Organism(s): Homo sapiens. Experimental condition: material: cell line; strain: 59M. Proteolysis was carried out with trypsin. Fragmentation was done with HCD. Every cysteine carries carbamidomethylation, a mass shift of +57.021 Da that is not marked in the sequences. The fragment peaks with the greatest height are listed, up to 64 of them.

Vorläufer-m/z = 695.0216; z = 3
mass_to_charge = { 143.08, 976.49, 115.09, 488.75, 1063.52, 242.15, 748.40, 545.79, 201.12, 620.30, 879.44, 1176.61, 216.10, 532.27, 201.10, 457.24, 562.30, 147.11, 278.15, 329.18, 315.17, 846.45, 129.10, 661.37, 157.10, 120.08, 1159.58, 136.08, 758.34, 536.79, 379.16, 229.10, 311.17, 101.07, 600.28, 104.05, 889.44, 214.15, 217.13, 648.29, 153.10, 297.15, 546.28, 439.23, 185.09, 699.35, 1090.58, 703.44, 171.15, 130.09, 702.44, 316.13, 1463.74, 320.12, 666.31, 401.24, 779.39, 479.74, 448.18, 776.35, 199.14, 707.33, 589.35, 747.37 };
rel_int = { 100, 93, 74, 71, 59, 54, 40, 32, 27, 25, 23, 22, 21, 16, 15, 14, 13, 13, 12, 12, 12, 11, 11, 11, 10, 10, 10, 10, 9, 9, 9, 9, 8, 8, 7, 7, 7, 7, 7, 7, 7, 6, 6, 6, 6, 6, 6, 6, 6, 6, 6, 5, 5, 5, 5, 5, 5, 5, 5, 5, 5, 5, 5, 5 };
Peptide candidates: {"(+43.01)-VVSQYSSLLSPMSVNAVMK": "very strong, 99%"}
Mass error: -2.9 ppm
Explained intensity: 85%
Bond coverage: 15 of 18
Protein match: T-complex protein 1 subunit delta (CCT4, P50991)
Organism: Homo sapiens
Precursor neutral mass: 2082.043 Da
Annotated peaks: 143.08 (b1); 976.49 (y9); 115.09 (a1); 488.75 (y9^2); 1063.52 (y10); 242.15 (b2); 748.40 (y7); 201.12 (internal SL); 620.30 (b5); 879.44 (y8); 1176.61 (y11); 216.10 (internal SQ); 532.27 (y10^2); 201.10 (internal PM-28); 457.24 (b4); 562.30 (y5); 147.11 (y1); 278.15 (y2); 329.18 (b3); 315.17 (internal VSQ); 129.10 (y1-18); 661.37 (y6); 157.10 (internal SP-28); 1159.58 (y11-17); 136.08 (imm. Y); 379.16 (internal SQY); 229.10 (internal PM); 311.17 (b3-18); 101.07 (imm. Q); 600.28 (internal PMSVNA); 104.05 (imm. M); 889.44 (b8-18); 214.15 (a2); 297.15 (internal VSQ-18); 439.23 (b4-18); 185.09 (internal SP); 130.09 (y1-17); 316.13 (internal SPM); 1463.74 (y14); 401.24 (internal SSLL); 479.74 (y9-18^2); 776.35 (b7-18); 707.33 (b6)